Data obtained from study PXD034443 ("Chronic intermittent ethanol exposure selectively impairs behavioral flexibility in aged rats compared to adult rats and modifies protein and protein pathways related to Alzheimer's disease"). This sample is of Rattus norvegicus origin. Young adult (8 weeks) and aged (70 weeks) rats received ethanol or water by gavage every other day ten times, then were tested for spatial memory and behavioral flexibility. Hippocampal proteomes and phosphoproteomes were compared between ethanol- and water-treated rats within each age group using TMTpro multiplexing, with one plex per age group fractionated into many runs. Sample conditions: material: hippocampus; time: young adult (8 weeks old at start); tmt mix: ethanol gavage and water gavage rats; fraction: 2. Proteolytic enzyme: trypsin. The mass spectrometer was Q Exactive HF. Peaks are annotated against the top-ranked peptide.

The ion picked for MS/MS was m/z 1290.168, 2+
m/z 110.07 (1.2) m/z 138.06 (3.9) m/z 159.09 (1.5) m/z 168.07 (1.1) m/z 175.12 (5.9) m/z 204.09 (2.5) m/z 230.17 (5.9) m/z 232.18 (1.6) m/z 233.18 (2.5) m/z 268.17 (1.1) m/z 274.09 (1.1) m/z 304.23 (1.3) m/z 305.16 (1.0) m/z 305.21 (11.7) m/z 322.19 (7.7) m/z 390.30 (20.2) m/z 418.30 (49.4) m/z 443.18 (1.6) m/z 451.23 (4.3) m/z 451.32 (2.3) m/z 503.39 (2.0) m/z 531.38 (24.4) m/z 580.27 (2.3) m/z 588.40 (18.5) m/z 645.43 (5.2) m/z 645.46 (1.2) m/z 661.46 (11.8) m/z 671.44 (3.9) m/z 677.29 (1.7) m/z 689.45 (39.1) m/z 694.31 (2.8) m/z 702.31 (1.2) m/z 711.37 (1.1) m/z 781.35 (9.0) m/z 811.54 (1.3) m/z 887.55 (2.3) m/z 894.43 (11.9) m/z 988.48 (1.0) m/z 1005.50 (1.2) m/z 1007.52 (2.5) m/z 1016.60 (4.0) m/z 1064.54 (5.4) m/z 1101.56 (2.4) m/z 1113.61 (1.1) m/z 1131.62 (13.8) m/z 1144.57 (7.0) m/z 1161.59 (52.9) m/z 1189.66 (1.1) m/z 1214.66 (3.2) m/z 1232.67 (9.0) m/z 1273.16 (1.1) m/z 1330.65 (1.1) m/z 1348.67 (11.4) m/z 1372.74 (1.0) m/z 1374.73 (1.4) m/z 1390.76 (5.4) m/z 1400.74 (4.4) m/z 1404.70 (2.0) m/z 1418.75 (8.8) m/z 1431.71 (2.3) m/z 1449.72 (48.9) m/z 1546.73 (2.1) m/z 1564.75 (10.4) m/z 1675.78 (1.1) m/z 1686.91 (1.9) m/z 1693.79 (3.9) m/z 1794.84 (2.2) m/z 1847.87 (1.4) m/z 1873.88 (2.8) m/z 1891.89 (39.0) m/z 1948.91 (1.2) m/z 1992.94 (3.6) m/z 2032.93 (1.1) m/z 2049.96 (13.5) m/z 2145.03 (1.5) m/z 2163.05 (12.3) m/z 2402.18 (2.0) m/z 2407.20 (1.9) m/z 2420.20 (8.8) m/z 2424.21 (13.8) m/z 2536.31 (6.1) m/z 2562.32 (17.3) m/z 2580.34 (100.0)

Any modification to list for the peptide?
Yes - a TMTpro tag on the N-terminus.

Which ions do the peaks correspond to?
175.12 y1, 322.19 y2, 451.23 y3, 580.27 y4, 694.31 y5, 781.35 y6, 894.43 y7, 1007.52 y8, 1064.54 y9, 1161.59 y10, 418.30 b1, 531.38 b2, 588.40 b3, 689.45 b4, 887.55 b6, 1016.60 b7, 1131.62 b8, 1232.67 b9, 1418.75 b10, 305.16 y2-NH3, 677.29 y5-NH3, 1144.57 y10-NH3, 1330.65 y11-NH3, 1546.73 y13-NH3, 1873.88 y16-NH3, 2145.03 y19-NH3, 671.44 b4-H2O, 1113.61 b8-H2O, 1214.66 b9-H2O, 1400.74 b10-H2O, 390.30 a1, 503.39 a2, 661.46 a4, 1390.76 a10, 268.17 internal-PGI, 443.18 internal-PTED, 159.09 imm(W), 305.21 cleaved tag

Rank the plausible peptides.
[TMTpro]-ILGTPTEDTWPGILSNEEFR [very strong]

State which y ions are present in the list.
y1, y2, y3, y4, y5, y6, y7, y8, y9 and y10.

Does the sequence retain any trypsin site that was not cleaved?
No site was missed.